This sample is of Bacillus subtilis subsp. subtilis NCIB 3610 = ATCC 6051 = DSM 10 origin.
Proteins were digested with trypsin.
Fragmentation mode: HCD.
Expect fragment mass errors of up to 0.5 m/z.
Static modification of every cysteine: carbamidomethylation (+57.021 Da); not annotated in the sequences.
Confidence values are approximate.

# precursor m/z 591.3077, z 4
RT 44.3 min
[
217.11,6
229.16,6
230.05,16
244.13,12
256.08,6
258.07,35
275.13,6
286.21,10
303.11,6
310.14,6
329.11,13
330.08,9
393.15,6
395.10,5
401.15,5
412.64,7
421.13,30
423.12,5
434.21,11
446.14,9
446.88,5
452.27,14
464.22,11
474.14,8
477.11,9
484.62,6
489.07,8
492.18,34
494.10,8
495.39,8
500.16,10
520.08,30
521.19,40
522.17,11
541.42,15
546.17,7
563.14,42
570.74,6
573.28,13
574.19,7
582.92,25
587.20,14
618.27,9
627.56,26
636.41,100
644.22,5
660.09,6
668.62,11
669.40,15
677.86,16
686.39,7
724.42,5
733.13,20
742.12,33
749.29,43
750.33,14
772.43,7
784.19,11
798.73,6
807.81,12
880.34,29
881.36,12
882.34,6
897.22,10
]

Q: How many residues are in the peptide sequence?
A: It contains 21 residues.

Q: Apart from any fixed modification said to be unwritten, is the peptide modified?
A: No.

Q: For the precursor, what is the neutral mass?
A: 2361.202 Da, found by subtracting 1.00728 from the m/z and multiplying the difference by 4.

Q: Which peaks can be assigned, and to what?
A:
| m/z | ion |
|---|---|
| 303.11 | y(2) +QR |
| 434.21 | y(3) +M |
| 521.19 | y(4) +S |
| 636.41 | y(5) +D |
| 749.29 | y(6) +L |
| 880.34 | y(7) +M |
| 474.14 | b(4) |
| 587.20 | b(5) +L |
| 644.22 | b(6) +G |
| 772.43 | b(7) +K |
| 541.42 | b(10)++ +PVI |
| 627.56 | b(12)++ +TA |
| 677.86 | b(13)++ +T |
| 742.12 | b(14)++ +Q |
| 582.92 | b(11)-H2O++ |
| 446.14 | a(4) |
| 618.27 | b(12)-H2O++ or y(5)-H2O |
| 522.17 | y(4) iso1 |
| 750.33 | y(6) iso1 |
| 881.36 | y(7) iso1 |

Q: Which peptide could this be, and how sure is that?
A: KCNALGKPVITATQMLDSMQR (confident)

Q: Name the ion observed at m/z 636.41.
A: m/z 636.41, ion y(5), the last 5 residues (DSMQR), charge 1+.

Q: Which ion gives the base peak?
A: The peak at m/z 636.41 is the ion y(5), which here means the last 5 residues (DSMQR), charge 1+.

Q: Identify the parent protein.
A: Pyruvate kinase (pyk, P80885), residues 266 to 286.